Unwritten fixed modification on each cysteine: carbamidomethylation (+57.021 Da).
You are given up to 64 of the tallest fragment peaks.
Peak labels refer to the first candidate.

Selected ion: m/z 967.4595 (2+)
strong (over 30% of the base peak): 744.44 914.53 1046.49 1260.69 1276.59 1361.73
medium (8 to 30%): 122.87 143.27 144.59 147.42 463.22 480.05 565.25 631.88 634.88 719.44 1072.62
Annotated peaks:
m/z 463.22: y4
m/z 1046.49: y10
m/z 1276.59: y12 +TE
Interpretation: ALTGSEVTEGPCVAVACGR (low, 60%)

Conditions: The study covers Spodoptera frugiperda and Trichoplusia ni. Sample details: strain: High Five; material: cells; extract: tryptic peptides, high pH reversed-phase prefractionated; method: MaxQuant Andromeda peak list, HCD FTMS. The digest was prepared with trypsin. Fragment m/z values are singly charged equivalents where a charge could be assigned, and as recorded otherwise.